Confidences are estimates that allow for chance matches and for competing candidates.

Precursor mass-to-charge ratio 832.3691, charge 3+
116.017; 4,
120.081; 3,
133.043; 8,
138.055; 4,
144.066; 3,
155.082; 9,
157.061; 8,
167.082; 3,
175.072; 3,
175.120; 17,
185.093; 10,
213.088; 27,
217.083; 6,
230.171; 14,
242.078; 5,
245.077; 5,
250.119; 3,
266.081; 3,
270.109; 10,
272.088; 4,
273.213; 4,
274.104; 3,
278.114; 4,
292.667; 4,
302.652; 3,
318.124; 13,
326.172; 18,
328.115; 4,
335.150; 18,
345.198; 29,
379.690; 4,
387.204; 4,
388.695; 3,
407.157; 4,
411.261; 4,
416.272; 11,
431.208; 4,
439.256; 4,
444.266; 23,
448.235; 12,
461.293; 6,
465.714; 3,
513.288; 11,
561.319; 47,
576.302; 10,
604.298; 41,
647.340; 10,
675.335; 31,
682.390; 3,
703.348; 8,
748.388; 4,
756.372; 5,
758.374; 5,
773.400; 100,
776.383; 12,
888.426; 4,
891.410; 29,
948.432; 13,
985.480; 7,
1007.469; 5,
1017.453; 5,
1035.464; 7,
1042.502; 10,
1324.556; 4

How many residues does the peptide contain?
Residues: 21.

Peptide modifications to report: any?
Yes, the peptide is modified: a TMT 6/10/11-plex tag on the N-terminus, carbamidomethylation on C3, deamidation on N6 and carbamidomethylation on C20.

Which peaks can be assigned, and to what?
175.120: y1 +R; 335.150: y2 +C(cam); 448.235: y3 +I; 561.319: y4 +L; 773.400: y6 +PD; 387.204: y6++; 888.426: y7 +D; 985.480: y8 +P; 1042.502: y9 +G; 345.198: b1 +(tmt)-D; 444.266: b2 +V; 604.298: b3 +C(cam); 675.335: b4 +A; 776.383: b5 +T; 891.410: b6 +N(deam); 948.432: b7 +G; 1035.464: b8 +S; 1324.556: b11 +SSD; 318.124: y2-NH3; 431.208: y3-NH3; 756.372: y6-NH3; 758.374: b5-H2O; 1017.453: b8-H2O; 416.272: a2; 576.302: a3; 647.340: a4; 748.388: a5; 1007.469: a8; 155.082: internal GP; 157.061: internal SS-H2O; 175.072: internal SS; 185.093: internal PD-CO; 213.088: internal PD; 217.083: internal TN(deam); 245.077: internal DE; 270.109: internal GPD; 274.104: internal TN(deam)G; 326.172: internal PDL; 328.115: internal DPD; 439.256: internal PDLI; 133.043: Imm-C(cam); 230.171: tag ion

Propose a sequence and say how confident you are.
(tmt)-DVC(cam)ATN(deam)GSSSDEGPDPDLIC(cam)R (99%)

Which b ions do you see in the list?
b1, b2, b3, b4, b5, b6, b7, b8 and b11.

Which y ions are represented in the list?
y1, y2, y3, y4, y6, y7, y8 and y9.

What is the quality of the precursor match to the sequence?
Error in ppm: +2.6 (calculated m/z 832.3670).

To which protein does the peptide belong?
Solute carrier organic anion transporter family member 3A1 (Slco3a1, Q8R3L5), residues 148 to 168.